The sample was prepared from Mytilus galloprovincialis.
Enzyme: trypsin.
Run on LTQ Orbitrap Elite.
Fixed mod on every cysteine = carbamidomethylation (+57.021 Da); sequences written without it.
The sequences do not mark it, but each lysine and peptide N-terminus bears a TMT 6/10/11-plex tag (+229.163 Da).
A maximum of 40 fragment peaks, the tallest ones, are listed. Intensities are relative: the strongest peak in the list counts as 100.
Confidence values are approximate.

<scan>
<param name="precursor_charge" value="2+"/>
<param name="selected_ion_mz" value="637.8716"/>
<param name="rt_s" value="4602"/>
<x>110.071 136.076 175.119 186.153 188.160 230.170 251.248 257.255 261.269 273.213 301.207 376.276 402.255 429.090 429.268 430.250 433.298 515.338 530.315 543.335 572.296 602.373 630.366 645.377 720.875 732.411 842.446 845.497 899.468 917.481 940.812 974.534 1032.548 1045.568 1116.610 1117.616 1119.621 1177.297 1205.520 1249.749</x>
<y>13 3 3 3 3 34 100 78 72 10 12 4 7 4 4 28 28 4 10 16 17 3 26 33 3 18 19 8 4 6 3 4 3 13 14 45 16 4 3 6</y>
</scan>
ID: AELSPDGK (0.99)
Modified residues: only the fixed ones
Elemental formula: C50[13C]8H97N11[15N]2O18
Intensity explained: 39%
Bonds covered: 6 of 7
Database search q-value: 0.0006
Species: Mytilus galloprovincialis
Peak identities: 230.170 is tag ion, 273.213 is a1, 301.207 is b1, 376.276 is y1, 402.255 is a2, 430.250 is b2, 433.298 is y2, 515.338 is a3, 530.315 is y3-H2O, 543.335 is b3, 602.373 is a4, 630.366 is b4, 645.377 is y4, 732.411 is y5, 842.446 is b6, 845.497 is y6, 899.468 is b7, 974.534 is y7